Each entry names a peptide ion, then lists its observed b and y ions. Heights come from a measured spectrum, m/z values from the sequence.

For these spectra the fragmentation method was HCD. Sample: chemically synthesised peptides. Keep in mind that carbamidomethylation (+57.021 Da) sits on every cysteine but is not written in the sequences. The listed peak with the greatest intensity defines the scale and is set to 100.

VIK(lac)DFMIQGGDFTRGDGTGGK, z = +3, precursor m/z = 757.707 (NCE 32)
(147.113,9) y1
(204.134,3) y2
(213.160,16) b2
(261.156,1) y3
(413.276,6) b3
(498.249,8) y10++
(528.303,100) b4
(581.302,3) b10++
(612.784,3) y13++
(676.813,11) y14++
(712.350,2) b12++
(733.355,16) y15++
(798.875,4) y16++
(848.422,3) y9
(872.410,3) y17++
(929.923,14) y18++
(1029.981,7) y19++
(1086.523,2) y20++
(1167.539,2) y12
(1224.560,5) y13

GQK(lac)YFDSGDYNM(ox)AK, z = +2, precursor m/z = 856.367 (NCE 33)
(147.113,13) y1
(186.087,24) b2
(218.150,8) y2
(365.185,12) y3
(386.203,100) b3
(479.228,12) y4
(549.267,5) b4
(642.292,18) y5
(696.335,2) b5
(757.319,4) y6
(814.340,17) y7
(901.372,21) y8
(1016.399,28) y9
(1163.467,34) y10
(1326.531,19) y11
(1526.647,4) y12

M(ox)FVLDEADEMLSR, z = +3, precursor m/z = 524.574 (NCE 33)
(175.119,100) y1
(262.151,42) y2
(295.111,48) b2
(375.235,69) y3
(394.180,73) b3
(506.276,85) y4
(507.264,17) b4
(635.318,44) y5
(750.345,59) y6
(751.333,28) b6
(821.382,12) y7

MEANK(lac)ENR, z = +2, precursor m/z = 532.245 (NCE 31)
(175.119,11) y1
(261.090,45) b2
(289.162,14) y2
(332.127,8) b3
(366.685,11) y5++
(402.204,4) y6++
(418.204,18) y3
(618.321,22) y4
(646.286,2) b5
(732.363,25) y5
(803.401,100) y6
(932.443,30) y7

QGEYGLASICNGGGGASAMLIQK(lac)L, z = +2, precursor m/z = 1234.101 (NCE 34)
(186.087,8) b2
(315.130,24) b3
(332.218,100) y2
(460.277,32) y3
(478.193,9) b4
(573.361,8) y4
(648.299,11) b6
(719.336,17) b7
(806.368,7) b8

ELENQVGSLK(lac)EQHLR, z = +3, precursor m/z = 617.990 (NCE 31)
(175.119,87) y1
(243.134,55) b2
(277.164,2) y4++
(288.203,50) y2
(441.743,12) y6++
(498.285,28) y7++
(541.801,11) y8++
(553.320,18) y4
(570.312,100) y9++
(614.278,2) b5
(619.846,47) y10++
(682.363,92) y5
(683.875,2) y11++
(740.897,31) y12++
(805.418,35) y13++
(857.400,4) b8
(882.479,34) y6
(995.563,10) y7
(1082.595,24) y8
(1139.617,41) y9
(1238.685,8) y10

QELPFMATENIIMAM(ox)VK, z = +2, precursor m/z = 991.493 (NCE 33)
(147.113,20) y1
(246.181,8) y2
(258.108,100) b2
(371.193,58) b3
(393.217,18) y3
(464.254,20) y4
(468.245,5) b4
(595.294,32) y5
(708.378,22) y6
(821.462,7) y7
(935.505,17) y8
(1064.548,11) y9
(1165.596,30) y10
(1236.633,34) y11
(1367.673,20) y12
(1514.742,8) y13
(1611.794,40) y14

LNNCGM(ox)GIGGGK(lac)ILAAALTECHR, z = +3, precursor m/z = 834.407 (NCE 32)
(175.119,56) y1
(228.134,100) b2
(312.178,16) y2
(342.177,28) b3
(514.751,14) y9++
(559.229,16) b5
(680.821,1) b13++
(702.299,2) y5
(706.265,5) b6
(727.893,3) y12++
(763.286,13) b7
(772.882,1) b15++
(813.425,1) y15++
(869.967,5) y16++
(933.392,25) b9
(950.985,7) b19++
(990.413,2) b10
(1047.435,7) b11
(1164.051,3) b22++
(1194.564,13) y22++
(1360.635,1) b13
(1511.800,2) y13
(1568.821,2) y14
(1625.843,6) y15

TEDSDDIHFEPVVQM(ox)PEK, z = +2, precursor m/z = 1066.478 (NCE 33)
(373.208,100) y3
(663.210,59) b6
(913.353,64) b8
(1189.464,100) b10

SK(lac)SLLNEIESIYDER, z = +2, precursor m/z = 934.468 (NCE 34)
(175.119,32) y1
(288.155,65) b2
(304.162,100) y2
(375.187,68) b3
(419.188,10) y3
(488.271,9) b4
(582.252,25) y4
(695.336,12) y5
(782.368,31) y6
(844.441,4) b7
(911.411,43) y7
(1024.495,39) y8
(1153.537,30) y9
(1267.580,86) y10
(1380.664,51) y11
(1493.748,13) y12
(1580.780,42) y13